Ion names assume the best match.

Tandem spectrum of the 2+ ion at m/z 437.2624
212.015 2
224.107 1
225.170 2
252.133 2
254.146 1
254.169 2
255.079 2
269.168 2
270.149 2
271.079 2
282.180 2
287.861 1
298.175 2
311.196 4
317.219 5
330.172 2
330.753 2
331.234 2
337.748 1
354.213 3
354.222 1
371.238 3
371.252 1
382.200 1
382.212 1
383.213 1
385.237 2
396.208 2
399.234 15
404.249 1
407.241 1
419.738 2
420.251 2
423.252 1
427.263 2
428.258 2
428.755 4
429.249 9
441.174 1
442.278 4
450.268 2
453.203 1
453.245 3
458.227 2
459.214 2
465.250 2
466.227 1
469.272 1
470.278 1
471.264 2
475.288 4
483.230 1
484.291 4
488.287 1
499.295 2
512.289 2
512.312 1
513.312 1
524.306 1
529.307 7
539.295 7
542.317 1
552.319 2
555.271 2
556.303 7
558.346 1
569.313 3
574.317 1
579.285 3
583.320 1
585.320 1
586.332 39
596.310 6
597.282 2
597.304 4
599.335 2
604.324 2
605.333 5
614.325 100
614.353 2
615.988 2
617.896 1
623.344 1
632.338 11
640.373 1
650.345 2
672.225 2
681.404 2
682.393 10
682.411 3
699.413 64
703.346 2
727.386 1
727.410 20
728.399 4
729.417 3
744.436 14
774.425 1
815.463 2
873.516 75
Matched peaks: 614.325 -> b6 | 873.516 -> precursor | 699.413 -> a7 | 586.332 -> a6 | 727.410 -> b7 | 399.234 -> b3 | 539.295 -> b5-18 | 596.310 -> b6-18 | 317.219 -> y3 | 442.278 -> a4 | 597.304 -> b6-17 | 475.288 -> y5 | 371.238 -> a3 | 453.245 -> b4-17 | 428.258 -> precursor-18^2 | 270.149 -> b5-18^2 | 604.324 -> y6 | 470.278 -> b4 | 382.212 -> b3-17 | 404.249 -> y4
Proposed peptide: RLEASGLK 99%
Mods: none
Elemental formula: C37H68N12O12
Cleavages seen: 6 of 7
Neutral mass: 872.510 Da

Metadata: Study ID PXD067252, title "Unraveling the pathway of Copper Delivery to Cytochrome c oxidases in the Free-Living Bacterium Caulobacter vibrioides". Organism of origin: Caulobacter vibrioides NA1000. Conditions of this sample: strain: NA1000; material: whole cells. Digested with trypsin. Data acquired on timsTOF Pro.